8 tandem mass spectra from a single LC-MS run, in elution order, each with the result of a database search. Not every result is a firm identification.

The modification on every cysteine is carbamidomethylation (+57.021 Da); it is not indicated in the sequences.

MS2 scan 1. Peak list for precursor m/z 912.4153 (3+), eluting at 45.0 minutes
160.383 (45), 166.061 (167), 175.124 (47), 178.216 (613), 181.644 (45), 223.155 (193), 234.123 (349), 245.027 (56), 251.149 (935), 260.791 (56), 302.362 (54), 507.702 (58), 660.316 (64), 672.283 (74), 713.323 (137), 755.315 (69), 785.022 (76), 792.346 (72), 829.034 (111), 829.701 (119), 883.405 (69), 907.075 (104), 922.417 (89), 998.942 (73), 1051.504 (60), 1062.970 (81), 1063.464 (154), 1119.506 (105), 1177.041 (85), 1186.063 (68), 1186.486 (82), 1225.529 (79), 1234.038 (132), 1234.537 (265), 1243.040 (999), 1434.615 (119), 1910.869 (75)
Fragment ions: 223.155: a2; 251.149: b2; 672.283: internal PESKDD; 713.323: y7; 829.034: y22+++; 922.417: b8; 1234.038: y22-H2O++; 1234.537: y22-NH3++; 1243.040: y22++; 1434.615: y14
Sequence: LHPESKDDK[GG]HGSYEDAVHSGALND
Conf.: weak
Lower-ranked matches: LHPESK[GG]DDKHGSYEDAVHSGALND, very weak
The fragments leave the site open.

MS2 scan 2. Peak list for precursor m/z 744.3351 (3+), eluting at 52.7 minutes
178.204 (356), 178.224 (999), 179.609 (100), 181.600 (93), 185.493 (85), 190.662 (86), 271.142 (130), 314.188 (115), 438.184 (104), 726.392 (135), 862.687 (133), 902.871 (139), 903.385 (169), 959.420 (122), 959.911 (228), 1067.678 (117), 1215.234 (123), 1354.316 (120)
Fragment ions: 314.188: b2; 438.184: y3; 902.871: y15++; 959.420: y16++
Sequence: AK[GG]LAEQAERYDDM[Oxidation]AACMK
Conf.: weak

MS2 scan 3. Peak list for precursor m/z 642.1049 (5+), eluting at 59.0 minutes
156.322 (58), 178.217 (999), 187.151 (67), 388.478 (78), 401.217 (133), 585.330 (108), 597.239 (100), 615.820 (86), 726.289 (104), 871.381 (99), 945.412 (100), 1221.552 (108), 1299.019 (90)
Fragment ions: 401.217: y3; 597.239: b5; 726.289: b6; 945.412: y8; 1221.552: y10
Sequence: IHEGCEEPATHNALAK[GG]IYIDSNNNPER
Conf.: weak

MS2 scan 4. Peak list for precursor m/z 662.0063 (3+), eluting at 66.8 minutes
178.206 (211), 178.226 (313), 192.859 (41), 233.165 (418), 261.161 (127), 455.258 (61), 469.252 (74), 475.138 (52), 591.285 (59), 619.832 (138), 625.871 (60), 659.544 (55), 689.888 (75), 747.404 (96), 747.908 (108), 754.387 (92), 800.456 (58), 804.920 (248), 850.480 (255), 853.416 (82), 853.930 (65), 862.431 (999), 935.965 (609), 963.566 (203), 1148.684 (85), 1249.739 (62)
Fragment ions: 233.165: a2; 261.161: b2; 689.888: y11++; 747.404: y12++; 747.908: y12++ 13C; 804.920: y13++; 850.480: y6; 862.431: y14++; 935.965: y15++; 963.566: y7; 1148.684: y9; 1249.739: y10
Sequence: LFDDDETGKISFK[GG]NLK
Conf.: very strong
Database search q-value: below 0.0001

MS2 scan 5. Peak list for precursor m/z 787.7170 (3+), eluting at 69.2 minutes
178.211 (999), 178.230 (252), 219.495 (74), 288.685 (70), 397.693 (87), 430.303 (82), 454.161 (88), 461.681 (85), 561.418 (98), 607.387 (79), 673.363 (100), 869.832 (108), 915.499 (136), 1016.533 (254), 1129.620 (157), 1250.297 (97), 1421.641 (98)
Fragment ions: 673.363: y5; 915.499: y7; 1016.533: y8; 1129.620: y9
Sequence: ETCDQK[GG]DLQITEIQEQLR
Conf.: weak

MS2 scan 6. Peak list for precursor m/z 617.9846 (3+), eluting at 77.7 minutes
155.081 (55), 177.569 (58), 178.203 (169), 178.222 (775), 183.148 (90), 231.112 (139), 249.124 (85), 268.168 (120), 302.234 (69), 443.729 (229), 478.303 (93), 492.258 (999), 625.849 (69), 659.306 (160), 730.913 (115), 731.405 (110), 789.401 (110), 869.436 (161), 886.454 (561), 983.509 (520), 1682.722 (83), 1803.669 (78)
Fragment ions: 155.081: internal GP; 249.124: a2; 268.168: internal PLG; 443.729: y6++; 478.303: internal PLGPL; 492.258: y7++; 659.306: b6; 730.913: y12++; 789.401: y5; 869.436: b8; 886.454: y6; 983.509: y7
Sequence: EFDPLGPLPPGWEK[GG]R
Conf.: strong
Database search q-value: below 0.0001; Protein: E3 ubiquitin-protein ligase Itchy homolog (ITCH, Q96J02)

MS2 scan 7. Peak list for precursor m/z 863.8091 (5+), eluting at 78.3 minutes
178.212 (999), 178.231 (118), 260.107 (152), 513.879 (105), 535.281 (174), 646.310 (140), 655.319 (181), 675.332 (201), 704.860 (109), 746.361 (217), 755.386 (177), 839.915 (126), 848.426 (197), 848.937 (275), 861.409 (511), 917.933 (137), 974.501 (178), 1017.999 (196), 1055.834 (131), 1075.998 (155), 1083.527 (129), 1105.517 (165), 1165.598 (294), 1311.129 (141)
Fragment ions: 646.310: b12-H2O++; 655.319: b12++; 675.332: y6; 704.860: b13++; 746.361: b14-H2O++; 755.386: b14++; 839.915: b16-NH3++; 848.426: b16++; 861.409: y7; 974.501: y8; 1017.999: b20-NH3++; 1075.998: y19++; 1105.517: y9
Sequence: TNHIGHTGYLNTVTVSPDGSLCASGGK[GG]DGQAMLWDLNEGK
Conf.: weak

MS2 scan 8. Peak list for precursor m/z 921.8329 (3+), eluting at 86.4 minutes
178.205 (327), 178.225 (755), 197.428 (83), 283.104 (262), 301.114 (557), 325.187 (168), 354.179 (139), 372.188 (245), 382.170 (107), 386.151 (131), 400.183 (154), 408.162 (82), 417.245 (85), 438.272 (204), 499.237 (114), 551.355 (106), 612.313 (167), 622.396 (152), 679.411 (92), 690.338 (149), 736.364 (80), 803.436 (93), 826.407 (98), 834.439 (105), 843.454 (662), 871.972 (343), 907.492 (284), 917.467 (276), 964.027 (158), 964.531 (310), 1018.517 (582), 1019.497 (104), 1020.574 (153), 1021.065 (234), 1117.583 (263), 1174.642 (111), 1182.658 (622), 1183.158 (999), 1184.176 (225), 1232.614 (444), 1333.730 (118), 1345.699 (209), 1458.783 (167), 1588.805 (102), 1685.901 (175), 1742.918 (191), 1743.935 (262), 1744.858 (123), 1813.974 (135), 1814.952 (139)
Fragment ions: 283.104: b3-H2O; 301.114: b3; 325.187: internal PNI; 372.188: a4; 382.170: b4-H2O; 400.183: b4; 438.272: internal PNII; 551.355: internal PNIII; 622.396: internal PNIIIA; 843.454: y15++; 871.972: y16++; 907.492: y17++; 964.027: y18++; 964.531: y18++ 13C; 1020.574: y19++; 1182.658: y22++; 1183.158: y22++ 13C; 1333.730: y11; 1685.901: y15; 1742.918: y16; 1743.935: y16 13C; 1813.974: y17
Sequence: EGNVPNIIIAGPPGTGK[GG]TTSILCLAR
Conf.: strong
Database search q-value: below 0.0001; Protein: Replication factor C subunit 2 (RFC2, P35250)

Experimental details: Organism of origin: Homo sapiens. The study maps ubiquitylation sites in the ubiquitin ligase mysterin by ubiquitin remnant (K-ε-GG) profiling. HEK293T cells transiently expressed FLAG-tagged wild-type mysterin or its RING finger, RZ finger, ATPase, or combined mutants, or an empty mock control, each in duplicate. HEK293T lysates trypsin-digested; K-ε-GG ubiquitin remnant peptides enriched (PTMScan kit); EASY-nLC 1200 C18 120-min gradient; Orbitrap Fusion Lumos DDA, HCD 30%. Sample conditions: strain: HEK293T; material: cells; extract: K-ε-GG ubiquitin remnant peptide enrichment. Proteins were digested with trypsin. Which instrument and fragmentation? Orbitrap Fusion Lumos and HCD.